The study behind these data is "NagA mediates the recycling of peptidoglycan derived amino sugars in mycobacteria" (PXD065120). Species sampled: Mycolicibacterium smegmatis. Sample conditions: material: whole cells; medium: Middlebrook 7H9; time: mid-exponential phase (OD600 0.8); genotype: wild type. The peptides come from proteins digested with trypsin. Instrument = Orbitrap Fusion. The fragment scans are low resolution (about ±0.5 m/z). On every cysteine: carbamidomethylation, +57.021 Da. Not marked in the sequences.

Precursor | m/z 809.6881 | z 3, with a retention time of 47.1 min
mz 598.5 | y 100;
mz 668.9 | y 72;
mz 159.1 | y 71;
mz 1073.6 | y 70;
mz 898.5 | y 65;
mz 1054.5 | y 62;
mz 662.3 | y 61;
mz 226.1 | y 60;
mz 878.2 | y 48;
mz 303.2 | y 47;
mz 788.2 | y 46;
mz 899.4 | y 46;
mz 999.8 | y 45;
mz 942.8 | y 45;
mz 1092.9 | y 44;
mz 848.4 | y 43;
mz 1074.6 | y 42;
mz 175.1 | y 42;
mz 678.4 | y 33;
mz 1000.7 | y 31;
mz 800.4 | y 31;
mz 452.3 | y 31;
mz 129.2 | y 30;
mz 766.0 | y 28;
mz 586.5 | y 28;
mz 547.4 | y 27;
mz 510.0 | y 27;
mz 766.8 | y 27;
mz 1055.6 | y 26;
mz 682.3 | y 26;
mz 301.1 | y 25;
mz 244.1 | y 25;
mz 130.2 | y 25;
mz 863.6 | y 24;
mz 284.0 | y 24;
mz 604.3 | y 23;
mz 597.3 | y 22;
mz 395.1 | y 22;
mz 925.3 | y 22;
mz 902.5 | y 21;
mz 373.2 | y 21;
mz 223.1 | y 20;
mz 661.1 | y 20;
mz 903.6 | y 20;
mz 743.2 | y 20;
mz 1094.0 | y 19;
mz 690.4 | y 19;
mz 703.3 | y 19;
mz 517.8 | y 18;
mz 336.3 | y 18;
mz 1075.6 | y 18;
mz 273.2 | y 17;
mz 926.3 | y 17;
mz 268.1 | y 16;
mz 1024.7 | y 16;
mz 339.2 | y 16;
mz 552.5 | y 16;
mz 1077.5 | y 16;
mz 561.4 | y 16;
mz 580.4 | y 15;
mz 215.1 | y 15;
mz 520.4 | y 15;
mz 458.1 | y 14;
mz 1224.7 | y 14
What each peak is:
mz,ion
175.1,y1 +R
303.2,y2 +Q
561.4,y4 +EE
662.3,y5 +T
848.4,y6 +W
1073.6,y8 +PQ
766.0,y11(2+) +RWD
878.2,y13(2+) +SH
942.8,y14(2+) +E
999.8,y15(2+) +N
1092.9,y16(2+) +W
244.1,b2 +EN
452.3,b10(3+)
226.1,b2-18
743.2,b6-17
668.9,b10-18(2+)
159.1,Imm-W
1074.6,y8 M+1
Top hit: ENWNESHRWDPQWTEEQR (confident)
Modified residues: none | Calculated mass: 2426.0424 Da | Precursor error: +0.0 ppm | Matched intensity: 40% | Species: Mycolicibacterium smegmatis | Neutral mass: 2426.042 Da